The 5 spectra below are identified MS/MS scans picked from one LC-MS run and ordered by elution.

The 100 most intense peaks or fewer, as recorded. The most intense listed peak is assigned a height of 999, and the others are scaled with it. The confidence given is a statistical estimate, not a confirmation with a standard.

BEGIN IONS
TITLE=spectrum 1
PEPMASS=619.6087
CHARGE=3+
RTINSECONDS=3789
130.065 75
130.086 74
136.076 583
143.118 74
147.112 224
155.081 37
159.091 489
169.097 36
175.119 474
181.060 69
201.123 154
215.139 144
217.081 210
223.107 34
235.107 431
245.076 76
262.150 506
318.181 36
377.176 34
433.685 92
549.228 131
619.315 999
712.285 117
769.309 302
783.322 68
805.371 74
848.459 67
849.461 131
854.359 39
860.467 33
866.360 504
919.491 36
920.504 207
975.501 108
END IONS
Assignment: DEN[+0.9840]GKFIWPGYGDN[+0.9840]SR
Match confidence: 0.90
Modifications: deamidation on N3 and deamidation on N14
Monoisotopic mass: 1855.8013 Da
Error: +1.6 ppm
Cleavages seen: 9 of 15
Observed mass: 1855.804 Da
Residues the ladder does not order: D1-E2, N3-I7, G12-D13
Ion assignments:
  136.076 imm(Y)
  155.081 int(PG)
  159.091 imm(W)
  175.119 y_1+
  217.081 a_2+
  245.076 b_2+
  262.150 y_2+
  377.176 y_3+
  433.685 y_8++
  549.228 y_5+
  712.285 y_6+
  769.309 y_7+
  805.371 b_7+
  866.360 y_8+

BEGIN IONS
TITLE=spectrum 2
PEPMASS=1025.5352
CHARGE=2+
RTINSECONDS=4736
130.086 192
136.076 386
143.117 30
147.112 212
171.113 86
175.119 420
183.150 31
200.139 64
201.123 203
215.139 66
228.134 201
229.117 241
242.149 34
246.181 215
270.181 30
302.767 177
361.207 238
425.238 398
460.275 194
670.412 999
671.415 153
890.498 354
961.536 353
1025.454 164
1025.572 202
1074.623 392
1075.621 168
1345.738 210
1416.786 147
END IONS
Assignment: GLVESM[+15.9949]AN[+0.9840]GVLAGYPIVDVK selected as M+1
Match confidence: 0.90
Modifications: oxidation on M6 and deamidation on N8
Monoisotopic mass: 2048.0500 Da
Cleavages seen: 12 of 19
Observed mass: 2049.056 Da (M+1 peak)
Residues the ladder does not order: G1-L2, E4-M6, N8-V10, G13-Y14, P15-I16
Ion assignments:
  130.086 y_1-NH3+
  136.076 imm(Y)
  143.117 a_2+
  147.112 y_1+
  171.113 b_2+
  201.123 int(VE-CO)
  229.117 int(VE)
  242.149 int(LAG)
  246.181 y_2+
  270.181 b_3+
  361.207 y_3+
  425.238 int(PIVD)
  460.275 y_4+
  670.412 y_6+
  671.415 y_6+ isotope
  890.498 y_8+
  961.536 y_9+
  1074.623 y_10+
  1075.621 y_10+ isotope
  1345.738 y_13+
  1416.786 y_14+

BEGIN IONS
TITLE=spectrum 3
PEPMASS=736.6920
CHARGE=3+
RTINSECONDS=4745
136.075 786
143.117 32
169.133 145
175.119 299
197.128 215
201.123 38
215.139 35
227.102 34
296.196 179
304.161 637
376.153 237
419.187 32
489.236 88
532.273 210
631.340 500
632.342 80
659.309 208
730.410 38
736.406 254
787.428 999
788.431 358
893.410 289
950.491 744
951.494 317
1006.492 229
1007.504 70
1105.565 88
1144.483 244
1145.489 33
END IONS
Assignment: M[+15.9949]IDLPEEEGGGLYGVVIDER selected as M+1
Match confidence: 0.99
Modifications: oxidation on M1
Monoisotopic mass: 2206.0464 Da
Cleavages seen: 11 of 19
Observed mass: 2207.054 Da (M+1 peak)
Residues the ladder does not order: M1-D3, P5-G11
Ion assignments:
  136.075 imm(Y)
  175.119 y_1+
  197.128 b_2-CH4SO+
  227.102 int(PE)
  304.161 y_2+
  376.153 b_3+
  419.187 y_3+
  489.236 b_4+
  532.273 y_4+
  631.340 y_5+
  632.342 y_5+ isotope
  730.410 y_6+
  787.428 y_7+
  788.431 y_7+ isotope
  950.491 y_8+
  951.494 y_8+ isotope
  1144.483 b_11+
  1145.489 b_11+ isotope

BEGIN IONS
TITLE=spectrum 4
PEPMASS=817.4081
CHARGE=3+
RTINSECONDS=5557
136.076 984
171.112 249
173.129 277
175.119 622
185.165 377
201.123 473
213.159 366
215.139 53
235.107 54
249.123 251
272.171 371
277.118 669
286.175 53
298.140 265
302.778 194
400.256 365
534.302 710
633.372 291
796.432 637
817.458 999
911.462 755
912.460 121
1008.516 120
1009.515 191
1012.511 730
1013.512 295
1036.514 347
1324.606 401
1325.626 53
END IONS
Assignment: FEVAGRDSVFTDITDYVYVPR selected as M+1
Match confidence: 0.90
Modifications: none
Monoisotopic mass: 2448.1961 Da
Cleavages seen: 9 of 20
Observed mass: 2449.202 Da (M+1 peak)
Residues the ladder does not order: F1-E2, V3-D12, Y18-V19
Ion assignments:
  136.076 imm(Y)
  171.112 int(VA)
  175.119 y_1+
  215.139 int(IT)
  249.123 a_2+
  272.171 y_2+
  277.118 b_2+
  534.302 y_4+
  633.372 y_5+
  796.432 y_6+
  911.462 y_7+
  912.460 y_7+ isotope
  1012.511 y_8+
  1013.512 y_8+ isotope
  1324.606 b_12+

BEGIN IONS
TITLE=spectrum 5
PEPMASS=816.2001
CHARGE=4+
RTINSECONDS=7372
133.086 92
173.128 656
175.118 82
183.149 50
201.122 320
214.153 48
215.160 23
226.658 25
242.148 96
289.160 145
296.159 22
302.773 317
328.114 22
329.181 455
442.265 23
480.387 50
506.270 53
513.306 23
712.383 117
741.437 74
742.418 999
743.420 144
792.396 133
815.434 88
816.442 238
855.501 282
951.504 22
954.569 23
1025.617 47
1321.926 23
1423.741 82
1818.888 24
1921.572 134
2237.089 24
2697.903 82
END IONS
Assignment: TVQIAAVVDVIRELGIC[+57.0215]PDDAAVIPIKN[+0.9840]NR selected as M+1
Match confidence: 0.90
Modifications: carbamidomethylation on C17 and deamidation on N28
Monoisotopic mass: 3259.7598 Da
Cleavages seen: 12 of 29
Observed mass: 3260.771 Da (M+1 peak)
Residues the ladder does not order: T1-V2, A6-I16, P18-A21, P25-N28
Ion assignments:
  173.128 a_2+
  175.118 y_1+
  201.122 b_2+
  214.153 int(QI-CO)
  242.148 int(QI)
  289.160 y_2+
  328.114 int(PDD)
  329.181 b_3+
  442.265 b_4+
  513.306 b_5+
  712.383 y_13++
  742.418 y_6+
  743.420 y_6+ isotope
  792.396 y_14++
  855.501 y_7+
  954.569 y_8+
  1025.617 y_9+
  1423.741 y_13+

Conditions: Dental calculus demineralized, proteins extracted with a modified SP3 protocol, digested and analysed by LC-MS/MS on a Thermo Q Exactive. Recorded for this sample: organism: Homo sapiens (ancient); material: dental calculus; extract: demineralized, SP3 protein extraction. For digestion, trypsin was used. Instrument: Q Exactive.